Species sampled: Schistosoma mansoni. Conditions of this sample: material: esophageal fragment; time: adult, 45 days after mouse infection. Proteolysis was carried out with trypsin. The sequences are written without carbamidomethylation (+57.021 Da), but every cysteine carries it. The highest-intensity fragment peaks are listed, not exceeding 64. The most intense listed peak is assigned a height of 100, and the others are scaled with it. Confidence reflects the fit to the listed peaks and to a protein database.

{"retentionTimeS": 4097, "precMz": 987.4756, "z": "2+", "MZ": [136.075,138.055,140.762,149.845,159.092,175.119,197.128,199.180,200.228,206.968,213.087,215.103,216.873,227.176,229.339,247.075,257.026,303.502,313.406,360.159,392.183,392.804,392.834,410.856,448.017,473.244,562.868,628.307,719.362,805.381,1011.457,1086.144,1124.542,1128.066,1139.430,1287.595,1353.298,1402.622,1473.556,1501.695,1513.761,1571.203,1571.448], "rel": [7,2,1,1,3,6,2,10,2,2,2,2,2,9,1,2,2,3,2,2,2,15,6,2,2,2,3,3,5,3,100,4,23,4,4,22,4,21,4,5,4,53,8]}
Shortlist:
#1 LLMDVDYLPYTECVSR (prob. 90%)
PTMs: only the fixed ones
Cleavages seen: 7 of 15
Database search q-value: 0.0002
Neutral mass: 1972.937 Da
Labelled peaks:
| m/z | ion |
|---|---|
| 1011.457 | y8+ |
| 1124.542 | y9+ |
| 1287.595 | y10+ |
| 1402.622 | y11+ |
| 199.180 | a2+ |
| 227.176 | b2+ |
| 136.075 | imm. Y |
| 175.119 | y1+ |
| 1501.695 | y12+ |
| 247.075 | int. MD |
| 392.183 | int. DYL |
| 473.244 | b4+ |
| 360.159 | int. LMD |
| 215.103 | int. DV |